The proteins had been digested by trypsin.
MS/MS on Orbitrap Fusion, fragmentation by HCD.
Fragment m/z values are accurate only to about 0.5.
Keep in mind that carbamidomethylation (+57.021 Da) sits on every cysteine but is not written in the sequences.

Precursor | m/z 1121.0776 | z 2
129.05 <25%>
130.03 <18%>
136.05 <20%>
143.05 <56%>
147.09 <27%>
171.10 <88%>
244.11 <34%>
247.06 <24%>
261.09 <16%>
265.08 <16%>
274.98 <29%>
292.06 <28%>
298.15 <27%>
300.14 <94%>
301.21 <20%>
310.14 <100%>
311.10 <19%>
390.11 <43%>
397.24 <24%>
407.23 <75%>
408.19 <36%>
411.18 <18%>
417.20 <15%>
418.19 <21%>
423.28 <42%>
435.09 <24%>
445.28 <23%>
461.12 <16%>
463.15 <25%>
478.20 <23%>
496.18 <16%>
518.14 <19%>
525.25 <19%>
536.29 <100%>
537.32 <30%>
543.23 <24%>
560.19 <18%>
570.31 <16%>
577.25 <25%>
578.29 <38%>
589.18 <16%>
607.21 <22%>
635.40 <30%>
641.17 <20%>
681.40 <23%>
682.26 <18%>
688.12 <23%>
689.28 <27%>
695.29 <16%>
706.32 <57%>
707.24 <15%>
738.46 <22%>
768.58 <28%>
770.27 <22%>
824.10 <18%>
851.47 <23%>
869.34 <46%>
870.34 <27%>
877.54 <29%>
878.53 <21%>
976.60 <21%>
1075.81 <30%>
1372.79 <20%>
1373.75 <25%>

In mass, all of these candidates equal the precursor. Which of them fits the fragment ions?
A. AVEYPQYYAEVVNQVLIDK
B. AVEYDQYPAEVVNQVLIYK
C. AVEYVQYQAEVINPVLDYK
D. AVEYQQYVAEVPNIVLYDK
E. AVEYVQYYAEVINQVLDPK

B fits best. Matches among the b and y ions: 7 for A, 16 for B, 6 for C, 4 for D and 7 for E.

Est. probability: 0.99
Peak annotations:
- y2, 310.14
- y4, 536.29
- b3, 300.14
- b2, 171.10
- b6, 706.32
- a2, 143.05
- b7, 869.34
- y3, 423.28
- b5, 578.29
- y9, 1075.81
- y4 13C, 537.32
- y5, 635.40
- y7, 877.54
- y2-H2O, 292.06
- y13²⁺, 768.58
- b7 13C, 870.34
- y1, 147.09
- b6-NH3, 689.28
- y1-H2O, 129.05
- b4, 463.15
- b4-H2O, 445.28
- y8, 976.60
- Y immonium, 136.05
- y12, 1372.79
- b5-H2O, 560.19
- b6 13C, 707.24